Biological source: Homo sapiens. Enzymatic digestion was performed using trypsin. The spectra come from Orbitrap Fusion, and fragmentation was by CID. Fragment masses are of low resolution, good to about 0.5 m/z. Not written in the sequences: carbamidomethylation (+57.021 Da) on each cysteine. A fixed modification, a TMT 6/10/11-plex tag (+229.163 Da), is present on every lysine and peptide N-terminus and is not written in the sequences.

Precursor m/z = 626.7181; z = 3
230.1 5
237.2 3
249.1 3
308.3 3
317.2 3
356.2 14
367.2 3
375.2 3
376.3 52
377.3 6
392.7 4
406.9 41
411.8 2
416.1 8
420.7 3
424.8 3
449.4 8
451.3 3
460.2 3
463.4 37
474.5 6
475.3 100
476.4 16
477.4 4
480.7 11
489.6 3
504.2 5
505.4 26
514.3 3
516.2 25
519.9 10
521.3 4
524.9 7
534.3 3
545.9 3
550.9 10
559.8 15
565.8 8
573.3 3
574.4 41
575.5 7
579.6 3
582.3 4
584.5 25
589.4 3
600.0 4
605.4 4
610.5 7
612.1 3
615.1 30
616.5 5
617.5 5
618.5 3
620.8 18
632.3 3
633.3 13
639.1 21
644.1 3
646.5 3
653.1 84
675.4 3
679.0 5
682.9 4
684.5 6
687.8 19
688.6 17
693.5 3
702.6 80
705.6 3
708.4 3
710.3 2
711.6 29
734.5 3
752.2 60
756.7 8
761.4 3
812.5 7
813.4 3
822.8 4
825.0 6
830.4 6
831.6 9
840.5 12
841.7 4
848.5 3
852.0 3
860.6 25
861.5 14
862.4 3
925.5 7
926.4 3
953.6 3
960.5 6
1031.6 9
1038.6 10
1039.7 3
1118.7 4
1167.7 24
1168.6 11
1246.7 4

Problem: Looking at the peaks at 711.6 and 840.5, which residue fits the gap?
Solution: Delta = 128.9; match: glutamate (E) (residue mass 129.0).

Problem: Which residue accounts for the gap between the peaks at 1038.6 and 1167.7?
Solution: The two peaks differ by 129.1; this matches glutamate (E), residue mass 129.0.

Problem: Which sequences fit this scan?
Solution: {"HFGLQILEHVVK": 0.99}

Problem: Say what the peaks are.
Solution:
356.2,y_4++ or y_7+++
367.2,b_1+
376.3,y_1+
377.3,y_1+ 13C
406.9,b_5++
463.4,b_6++
475.3,y_2+
476.4,y_2+ 13C
514.3,b_2+
519.9,b_7++
574.4,y_3+
575.5,y_3+ 13C
584.5,b_8++
620.8,prec-H2O+++
653.1,b_9++
682.9,y_10++
684.5,b_4+
702.6,b_10++
711.6,y_4+
752.2,b_11++
756.7,y_11++
812.5,b_5+
813.4,b_5+ 13C
840.5,y_5+
841.7,y_5+ 13C
925.5,b_6+
926.4,b_6+ 13C
953.6,y_6+
1038.6,b_7+
1039.7,b_7+ 13C
1167.7,b_8+
1168.6,b_8+ 13C

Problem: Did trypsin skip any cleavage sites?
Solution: No, none.

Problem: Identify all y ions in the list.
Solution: y1, y2, y3, y4, y5, y6, y10 and y11.

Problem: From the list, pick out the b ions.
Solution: b1, b2, b4, b5, b6, b7, b8, b9, b10 and b11.